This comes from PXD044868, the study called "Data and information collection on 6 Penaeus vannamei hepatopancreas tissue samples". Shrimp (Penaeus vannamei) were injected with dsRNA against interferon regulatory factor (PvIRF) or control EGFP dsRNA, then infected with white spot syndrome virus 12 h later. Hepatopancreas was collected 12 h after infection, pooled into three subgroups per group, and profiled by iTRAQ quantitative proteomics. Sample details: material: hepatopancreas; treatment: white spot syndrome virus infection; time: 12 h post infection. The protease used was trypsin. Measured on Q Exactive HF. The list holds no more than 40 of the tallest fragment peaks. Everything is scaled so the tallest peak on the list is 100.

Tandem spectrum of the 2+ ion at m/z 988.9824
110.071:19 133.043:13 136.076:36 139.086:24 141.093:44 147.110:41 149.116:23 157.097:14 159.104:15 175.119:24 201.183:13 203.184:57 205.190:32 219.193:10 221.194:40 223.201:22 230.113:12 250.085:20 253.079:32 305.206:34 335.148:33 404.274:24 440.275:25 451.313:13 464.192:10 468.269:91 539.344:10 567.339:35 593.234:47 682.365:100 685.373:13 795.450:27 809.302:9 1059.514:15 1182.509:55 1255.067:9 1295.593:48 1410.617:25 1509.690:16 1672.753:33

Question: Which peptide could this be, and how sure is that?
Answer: (itraq8)-YVDLPYLTDEEC(cam)R
Certainty: 0.99
Other possibilities: none in contention

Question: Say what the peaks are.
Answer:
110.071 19 ?
133.043 13 Imm-C(cam)
136.076 36 Imm-Y
139.086 24 ?
141.093 44 ?
147.110 41 ?
149.116 23 ?
157.097 14 ?
159.104 15 ?
175.119 24 y1
201.183 13 ?
203.184 57 ?
205.190 32 ?
219.193 10 ?
221.194 40 ?
223.201 22 ?
230.113 12 ?
250.085 20 ?
253.079 32 ?
305.206 34 ?
335.148 33 y2
404.274 24 ?
440.275 25 a1
451.313 13 ?
464.192 10 y3
468.269 91 b1
539.344 10 a2
567.339 35 b2
593.234 47 y4
682.365 100 b3
685.373 13 ?
795.450 27 b4
809.302 9 y6
1059.514 15 ?
1182.509 55 y9
1255.067 9 ?
1295.593 48 y10
1410.617 25 y11
1509.690 16 y12
1672.753 33 ?

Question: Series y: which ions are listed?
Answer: y1, y2, y3, y4, y6, y9, y10, y11 and y12.

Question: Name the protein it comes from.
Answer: Peptidase S1 domain-containing protein (C7M84_010061, A0A423T534), residues 611 to 623 (shared; other genes: 1).

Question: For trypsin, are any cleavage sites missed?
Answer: No, none.

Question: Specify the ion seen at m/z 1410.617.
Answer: m/z 1410.617 is labelled y11, which refers to the last 11 residues (DLPYLTDEECR), charge 1+.